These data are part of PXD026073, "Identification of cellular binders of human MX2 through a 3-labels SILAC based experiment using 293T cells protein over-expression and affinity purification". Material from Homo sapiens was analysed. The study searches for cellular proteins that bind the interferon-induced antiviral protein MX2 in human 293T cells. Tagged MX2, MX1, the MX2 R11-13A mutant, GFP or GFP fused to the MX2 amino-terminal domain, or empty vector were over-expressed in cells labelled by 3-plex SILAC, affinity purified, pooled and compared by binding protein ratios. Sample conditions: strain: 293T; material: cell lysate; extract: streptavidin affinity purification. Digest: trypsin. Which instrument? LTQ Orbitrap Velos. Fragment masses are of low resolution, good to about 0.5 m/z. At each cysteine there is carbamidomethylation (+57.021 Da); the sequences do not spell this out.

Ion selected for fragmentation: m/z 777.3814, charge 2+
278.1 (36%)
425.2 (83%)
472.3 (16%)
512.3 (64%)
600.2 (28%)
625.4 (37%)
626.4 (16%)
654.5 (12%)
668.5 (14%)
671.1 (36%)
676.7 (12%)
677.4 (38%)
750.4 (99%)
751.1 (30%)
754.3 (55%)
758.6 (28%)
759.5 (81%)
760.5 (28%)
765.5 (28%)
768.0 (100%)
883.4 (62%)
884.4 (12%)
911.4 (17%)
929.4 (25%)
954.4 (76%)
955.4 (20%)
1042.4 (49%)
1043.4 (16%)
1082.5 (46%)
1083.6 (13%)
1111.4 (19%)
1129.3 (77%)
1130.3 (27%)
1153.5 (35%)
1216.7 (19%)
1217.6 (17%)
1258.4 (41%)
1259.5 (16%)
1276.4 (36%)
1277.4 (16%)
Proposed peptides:
1. AEAEAQAEELSFPR[+6.0201], 99%
PTMs: a heavy SILAC label on R14 | Molecular formula: C60[13C]6H102N18O25 | Precursor mass error: +1.1 ppm | Matched intensity: 72% | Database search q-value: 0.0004 | Precursor neutral mass: 1552.748 Da | Residues the ladder does not order: A1-E2, A3-E4, P13-R14
Assigned peaks:
| m/z | ion |
|---|---|
| 278.1 | y2+ |
| 425.2 | y3+ |
| 472.3 | b5+ |
| 512.3 | y4+ |
| 600.2 | b6+ |
| 625.4 | y5+ |
| 626.4 | y5+ M+1 |
| 668.5 | y12-H2O++ |
| 671.1 | b7+ |
| 677.4 | y12++ |
| 754.3 | y6+ |
| 768.0 | precursor-H2O++ |
| 883.4 | y7+ |
| 884.4 | y7+ M+1 |
| 911.4 | b9-H2O+ |
| 929.4 | b9+ |
| 954.4 | y8+ |
| 955.4 | y8+ M+1 |
| 1042.4 | b10+ |
| 1043.4 | b10+ M+1 |
| 1082.5 | y9+ |
| 1083.6 | y9+ M+1 |
| 1111.4 | b11-H2O+ |
| 1129.3 | b11+ |
| 1130.3 | b11+ M+1 |
| 1153.5 | y10+ |
| 1276.4 | b12+ |
| 1277.4 | b12+ M+1 |